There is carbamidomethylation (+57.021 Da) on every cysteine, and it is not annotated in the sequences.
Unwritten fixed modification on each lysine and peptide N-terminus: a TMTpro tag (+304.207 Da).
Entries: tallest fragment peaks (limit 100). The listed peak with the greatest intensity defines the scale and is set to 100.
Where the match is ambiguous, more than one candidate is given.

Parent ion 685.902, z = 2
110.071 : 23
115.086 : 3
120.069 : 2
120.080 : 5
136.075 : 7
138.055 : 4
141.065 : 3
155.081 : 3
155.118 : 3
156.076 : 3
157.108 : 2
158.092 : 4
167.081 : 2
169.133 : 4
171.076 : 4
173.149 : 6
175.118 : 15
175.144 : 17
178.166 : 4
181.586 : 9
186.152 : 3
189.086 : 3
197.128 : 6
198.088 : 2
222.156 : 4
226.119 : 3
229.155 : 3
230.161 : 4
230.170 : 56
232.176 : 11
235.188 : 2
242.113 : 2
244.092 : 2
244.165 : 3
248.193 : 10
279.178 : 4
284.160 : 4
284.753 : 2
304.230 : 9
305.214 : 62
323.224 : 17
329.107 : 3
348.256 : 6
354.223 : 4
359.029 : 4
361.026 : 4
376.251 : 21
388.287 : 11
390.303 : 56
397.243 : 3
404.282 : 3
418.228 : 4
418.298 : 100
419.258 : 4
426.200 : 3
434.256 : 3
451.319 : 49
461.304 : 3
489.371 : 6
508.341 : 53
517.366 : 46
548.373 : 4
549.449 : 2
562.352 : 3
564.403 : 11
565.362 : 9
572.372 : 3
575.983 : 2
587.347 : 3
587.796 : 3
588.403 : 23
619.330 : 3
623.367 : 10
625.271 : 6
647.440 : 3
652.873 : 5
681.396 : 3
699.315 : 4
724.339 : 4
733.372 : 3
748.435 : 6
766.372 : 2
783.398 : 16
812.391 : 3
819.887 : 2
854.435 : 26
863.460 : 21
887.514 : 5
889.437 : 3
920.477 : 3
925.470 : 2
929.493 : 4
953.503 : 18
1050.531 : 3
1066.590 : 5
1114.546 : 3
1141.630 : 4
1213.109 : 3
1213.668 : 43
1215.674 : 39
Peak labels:
451.319 → y1
508.341 → y2
623.367 → y3
783.398 → y4
854.435 → y5
953.503 → y6
418.298 → b1
517.366 → b2
588.403 → b3
748.435 → b4
863.460 → b5
920.477 → b6
766.372 → y4-NH3
390.303 → a1
489.371 → a2
305.214 → whole tag
Likeliest peptide: IVACDGK, 0.99
Elemental formula: C47[13C]14H105N11[15N]4O17S; Calculated monoisotopic mass: 1369.7885 Da; Cleavages seen: 6 of 6; Source protein: Transcription initiation factor IIA subunit 2 (Gtf2a2, Q80ZM7); Protein's organism: Mus musculus

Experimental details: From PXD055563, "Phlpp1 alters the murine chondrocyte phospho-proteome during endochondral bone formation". Sample: Mus musculus. Sample conditions: material: chondrocytes; extract: total protein (unenriched); fraction: 09. Proteolysis was carried out with trypsin. Instrument: Orbitrap Fusion Lumos.